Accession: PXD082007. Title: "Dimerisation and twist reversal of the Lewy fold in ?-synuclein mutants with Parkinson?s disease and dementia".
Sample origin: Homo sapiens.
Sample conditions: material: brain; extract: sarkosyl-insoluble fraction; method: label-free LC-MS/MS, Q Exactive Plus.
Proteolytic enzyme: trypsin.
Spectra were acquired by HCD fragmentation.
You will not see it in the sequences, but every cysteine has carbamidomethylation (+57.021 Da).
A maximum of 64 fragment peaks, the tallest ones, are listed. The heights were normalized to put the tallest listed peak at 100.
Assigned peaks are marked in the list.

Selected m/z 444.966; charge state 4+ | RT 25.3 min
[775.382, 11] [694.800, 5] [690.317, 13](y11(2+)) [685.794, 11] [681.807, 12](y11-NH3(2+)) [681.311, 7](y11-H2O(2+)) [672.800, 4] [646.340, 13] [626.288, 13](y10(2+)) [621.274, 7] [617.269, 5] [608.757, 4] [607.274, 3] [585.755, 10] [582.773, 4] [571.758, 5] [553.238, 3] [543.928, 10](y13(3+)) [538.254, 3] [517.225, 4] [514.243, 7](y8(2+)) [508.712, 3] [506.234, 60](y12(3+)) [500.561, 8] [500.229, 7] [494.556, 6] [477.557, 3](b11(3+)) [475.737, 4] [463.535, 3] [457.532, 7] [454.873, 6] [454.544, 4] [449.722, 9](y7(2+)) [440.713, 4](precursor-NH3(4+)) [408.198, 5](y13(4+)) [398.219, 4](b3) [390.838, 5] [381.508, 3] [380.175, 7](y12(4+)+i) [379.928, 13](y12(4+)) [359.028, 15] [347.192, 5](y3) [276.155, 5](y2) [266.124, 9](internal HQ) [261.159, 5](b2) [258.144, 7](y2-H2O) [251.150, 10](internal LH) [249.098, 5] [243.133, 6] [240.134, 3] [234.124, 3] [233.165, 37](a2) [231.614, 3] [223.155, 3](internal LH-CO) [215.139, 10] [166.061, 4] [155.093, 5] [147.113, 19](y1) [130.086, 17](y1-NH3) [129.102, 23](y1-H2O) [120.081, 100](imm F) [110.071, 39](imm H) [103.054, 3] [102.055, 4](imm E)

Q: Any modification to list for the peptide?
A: Negative.

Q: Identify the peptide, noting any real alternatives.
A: FLHQSHEEREHAEK (confident)